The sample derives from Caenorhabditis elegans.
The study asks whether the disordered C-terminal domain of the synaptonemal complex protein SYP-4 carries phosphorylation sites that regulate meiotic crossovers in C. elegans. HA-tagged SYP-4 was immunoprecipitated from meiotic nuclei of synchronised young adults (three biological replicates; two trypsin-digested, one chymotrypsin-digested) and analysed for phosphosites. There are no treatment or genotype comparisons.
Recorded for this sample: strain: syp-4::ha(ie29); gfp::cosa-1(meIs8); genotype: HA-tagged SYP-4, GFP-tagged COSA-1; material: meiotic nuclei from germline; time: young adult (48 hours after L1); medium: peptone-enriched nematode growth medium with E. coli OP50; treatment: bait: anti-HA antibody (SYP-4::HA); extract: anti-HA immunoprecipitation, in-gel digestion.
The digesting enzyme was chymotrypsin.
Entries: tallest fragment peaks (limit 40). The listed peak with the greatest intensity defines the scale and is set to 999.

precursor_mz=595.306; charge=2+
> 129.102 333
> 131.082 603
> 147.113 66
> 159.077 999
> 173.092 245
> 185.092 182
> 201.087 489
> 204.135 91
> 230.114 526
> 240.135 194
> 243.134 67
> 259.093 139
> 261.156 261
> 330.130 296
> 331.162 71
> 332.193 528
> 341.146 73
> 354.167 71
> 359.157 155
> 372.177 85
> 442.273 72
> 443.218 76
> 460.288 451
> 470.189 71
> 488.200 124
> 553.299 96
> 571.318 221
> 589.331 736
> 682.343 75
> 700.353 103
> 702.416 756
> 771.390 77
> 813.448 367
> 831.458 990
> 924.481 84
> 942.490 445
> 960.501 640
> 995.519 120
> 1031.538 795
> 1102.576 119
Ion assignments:
y1+ +K	147.113
y2+ +G	204.135
y3+ +G	261.156
y4+ +A	332.193
y5+ +K	460.288
y6+ +E	589.331
y7+ +I	702.416
y8+ +E	831.458
y9+ +E	960.501
y10+ +A	1031.538
y11+ +A	1102.576
b2+ +SA	159.077
b3+ +A	230.114
b4+ +E	359.157
b5+ +E	488.200
y1-H2O+	129.102
y6-H2O+	571.318
y8-H2O+	813.448
y9-H2O+	942.490
b4-H2O+	341.146
b5-H2O+	470.189
a2+	131.082
a4+	331.162
int AE-CO	173.092
int AE	201.087
int EI	243.134
int EE	259.093
int AEE	330.130
int EEI-H2O	354.167
int EEI	372.177
int AEEI	443.218
Top candidate: SAAEEIEKAGGK (confident)
Chemical formula: C49H84N14O20; Calculated monoisotopic mass: 1188.5986 Da; Cleavages seen: 11 of 11; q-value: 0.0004; From protein: Hydroxysteroid dehydrogenase-like protein 2 (dhs-6, Q09979); Residues: 55-66; Termini: one end was not made by the enzyme; Order not shown by the fragments: none